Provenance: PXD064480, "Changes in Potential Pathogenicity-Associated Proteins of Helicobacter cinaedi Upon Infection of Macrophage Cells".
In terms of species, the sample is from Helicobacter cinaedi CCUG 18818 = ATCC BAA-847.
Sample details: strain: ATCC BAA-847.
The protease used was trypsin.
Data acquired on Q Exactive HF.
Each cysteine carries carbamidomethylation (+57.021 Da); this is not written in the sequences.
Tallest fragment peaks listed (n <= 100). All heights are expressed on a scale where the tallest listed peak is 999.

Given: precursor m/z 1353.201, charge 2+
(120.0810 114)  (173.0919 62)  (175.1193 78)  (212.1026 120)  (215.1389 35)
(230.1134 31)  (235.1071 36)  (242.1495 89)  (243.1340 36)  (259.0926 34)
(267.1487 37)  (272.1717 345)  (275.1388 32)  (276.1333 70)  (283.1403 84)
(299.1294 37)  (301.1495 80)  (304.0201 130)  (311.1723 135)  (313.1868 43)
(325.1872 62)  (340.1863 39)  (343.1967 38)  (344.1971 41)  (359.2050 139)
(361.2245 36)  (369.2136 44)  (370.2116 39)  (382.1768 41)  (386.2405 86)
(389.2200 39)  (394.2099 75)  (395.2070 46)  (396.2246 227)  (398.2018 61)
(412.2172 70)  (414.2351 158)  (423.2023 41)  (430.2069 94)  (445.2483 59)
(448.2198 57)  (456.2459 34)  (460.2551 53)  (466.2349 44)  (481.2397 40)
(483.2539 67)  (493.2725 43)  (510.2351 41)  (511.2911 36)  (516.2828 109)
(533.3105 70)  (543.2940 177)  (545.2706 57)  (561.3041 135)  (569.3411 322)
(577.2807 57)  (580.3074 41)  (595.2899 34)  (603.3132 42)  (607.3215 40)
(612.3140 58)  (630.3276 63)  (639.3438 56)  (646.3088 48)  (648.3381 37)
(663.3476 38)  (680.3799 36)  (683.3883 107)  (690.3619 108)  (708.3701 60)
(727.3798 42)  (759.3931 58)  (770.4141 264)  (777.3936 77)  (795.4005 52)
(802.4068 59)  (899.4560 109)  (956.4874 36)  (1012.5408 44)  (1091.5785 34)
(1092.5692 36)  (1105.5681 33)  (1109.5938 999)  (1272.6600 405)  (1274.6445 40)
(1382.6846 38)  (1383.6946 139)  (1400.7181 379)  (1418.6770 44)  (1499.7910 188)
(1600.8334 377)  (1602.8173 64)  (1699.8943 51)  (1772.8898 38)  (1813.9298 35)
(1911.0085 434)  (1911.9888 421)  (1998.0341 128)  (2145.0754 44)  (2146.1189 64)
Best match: TALGAFFSPNVTVQYPLESNPLSPR (almost certain, 98%)
Chemical formula: C124H189N31O37 | Calculated monoisotopic mass: 2704.3861 Da | Bonds covered: 21 of 24 | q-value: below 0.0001 | Source protein: NADH-quinone oxidoreductase subunit I (nuoI, A0AAI8MM93) | Position in protein: 41-65 | Measured neutral mass: 2704.387 Da | Order taken from the database: T1-A2, L3-G4, P21-L22
Fragment annotation: 175.1193 [y1]; 272.1717 [y2]; 359.2050 [y3]; 569.3411 [y5]; 683.3883 [y6]; 770.4141 [y7]; 899.4560 [y8]; 1012.5408 [y9]; 1109.5938 [y10]; 1272.6600 [y11]; 1400.7181 [y12]; 1499.7910 [y13]; 1600.8334 [y14]; 1699.8943 [y15]; 1813.9298 [y16]; 1911.0085 [y17]; 1998.0341 [y18]; 2145.0754 [y19]; 173.0919 [b2]; 343.1967 [b4]; 414.2351 [b5]; 561.3041 [b6]; 708.3701 [b7]; 795.4005 [b8]; 1105.5681 [b11]; 1091.5785 [y10-H2O]; 1092.5692 [y10-NH3]; 1383.6946 [y12-NH3]; 325.1872 [b4-H2O]; 396.2246 [b5-H2O]; 543.2940 [b6-H2O]; 690.3619 [b7-H2O]; 777.3936 [b8-H2O]; 386.2405 [a5]; 533.3105 [a6]; 680.3799 [a7]; 212.1026 [PN internal]; 215.1389 [LE-CO internal]; 235.1071 [FS internal]; 242.1495 [ALG internal]; 243.1340 [LE internal]; 276.1333 [GAF internal]; 311.1723 [PNV internal]; 313.1868 [ALGA internal]; 340.1863 [PLE internal]; 382.1768 [FFS internal]; 389.2200 [LGAF internal]; 398.2018 [SPNV internal]; 412.2172 [PNVT internal]; 423.2023 [GAFF internal]; 511.2911 [PNVTV internal]; 639.3438 [PNVTVQ internal]; 120.0810 [imm F]